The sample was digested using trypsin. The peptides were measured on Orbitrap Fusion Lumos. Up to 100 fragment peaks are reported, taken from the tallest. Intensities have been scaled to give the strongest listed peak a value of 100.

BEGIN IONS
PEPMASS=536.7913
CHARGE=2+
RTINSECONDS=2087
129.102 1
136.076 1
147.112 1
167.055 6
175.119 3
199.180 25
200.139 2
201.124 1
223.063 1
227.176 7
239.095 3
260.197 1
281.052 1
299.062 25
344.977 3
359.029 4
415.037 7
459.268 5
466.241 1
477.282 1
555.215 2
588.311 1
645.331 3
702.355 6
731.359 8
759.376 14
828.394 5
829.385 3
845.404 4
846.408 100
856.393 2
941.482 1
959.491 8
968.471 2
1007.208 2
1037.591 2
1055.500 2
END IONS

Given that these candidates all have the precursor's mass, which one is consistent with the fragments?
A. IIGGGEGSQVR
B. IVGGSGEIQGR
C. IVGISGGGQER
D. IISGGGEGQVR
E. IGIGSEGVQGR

D
Counting the matched b and y ions gives 4 for A, 2 for B, 2 for C, 9 for D and 4 for E.

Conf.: firm
Interpreted peaks: {"y1": 175.119, "a2": 199.180, "int(IS)": 201.124, "b2": 227.176, "y4": 459.268, "y5": 588.311, "y6": 645.331, "y7": 702.355, "y8": 759.376, "y9-18": 828.394, "y9-17": 829.385, "y9": 846.408, "y10-18": 941.482, "y10": 959.491}